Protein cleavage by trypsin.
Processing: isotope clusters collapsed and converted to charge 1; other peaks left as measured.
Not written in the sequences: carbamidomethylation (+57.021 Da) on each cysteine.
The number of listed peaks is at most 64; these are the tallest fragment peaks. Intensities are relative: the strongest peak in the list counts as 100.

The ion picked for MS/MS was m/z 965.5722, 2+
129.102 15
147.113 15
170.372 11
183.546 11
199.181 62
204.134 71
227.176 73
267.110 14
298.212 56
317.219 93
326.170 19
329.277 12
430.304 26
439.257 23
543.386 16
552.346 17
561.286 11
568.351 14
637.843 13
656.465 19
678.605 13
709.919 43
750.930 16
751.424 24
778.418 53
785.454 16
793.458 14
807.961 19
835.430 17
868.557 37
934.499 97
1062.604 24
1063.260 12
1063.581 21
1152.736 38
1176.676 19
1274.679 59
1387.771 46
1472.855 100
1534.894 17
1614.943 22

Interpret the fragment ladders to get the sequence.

The neutral mass of the precursor (m/z 965.5722, 2+) is 1929.130 Da.

With water plus a proton (19.018) as the starting point, the y ladder from the C-terminus reads:
y1 147.113: +128.095 = K
y2 204.134: +57.021 = G
y3 317.219: +113.085 = L/I
y4 430.304: +113.085 = L/I
y5 543.386: +113.082 = L/I
y6 656.465: +113.079 = L/I
y8 868.557: +212.092 = possibly D + P
y? 1152.736: +284.179 = possibly K + R, or Q + R
Last y ion to whole peptide (MH+): 777.40 = an unassigned stretch

b series, N-terminal residue first, counted from a proton (1.007):
b2 227.176: +226.169 = perhaps L/I + L/I
b3 298.212: +71.036 = A
b? 778.418: +480.206 = an unassigned stretch
b? 835.430: +57.012 = G
b? 934.499: +99.069 = V
b? 1062.604: +128.105 = K
b? 1274.679: +212.075 = possibly D + P
b? 1387.771: +113.092 = L/I

The steps fix <226.169>A<480.206>GVK<212.075>LLLLGK, where a mass stands for residues that they leave open. Mass does not tell L from I, so L stands for either.

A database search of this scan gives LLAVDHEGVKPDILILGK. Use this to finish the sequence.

LL weighs 226.168, for the gap of 226.169.
VDHE weighs 480.197, for the gap of 480.206.
PD weighs 212.080, for the gap of 212.075.
Whole peptide: calculated 1929.130 Da, measured 1929.130.

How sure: high
Ions assigned:
| m/z | ion |
|---|---|
| 147.113 | y1 |
| 204.134 | y2 |
| 317.219 | y3 |
| 430.304 | y4 |
| 543.386 | y5 |
| 656.465 | y6 |
| 868.557 | y8 |
| 1152.736 | y11 |
| 709.919 | y13^2 |
| 227.176 | b2 |
| 298.212 | b3 |
| 778.418 | b7 |
| 835.430 | b8 |
| 934.499 | b9 |
| 1062.604 | b10 |
| 1274.679 | b12 |
| 637.843 | b12^2 |
| 1387.771 | b13 |
| 750.930 | b14^2 |
| 129.102 | y1-H2O |
| 568.351 | y11-NH3^2 |
| 1614.943 | y15-H2O |
| 807.961 | y15-H2O^2 |
| 199.181 | a2 |
| 267.110 | int. HE |
| 326.170 | int. PDI |
| 439.257 | int. PDIL |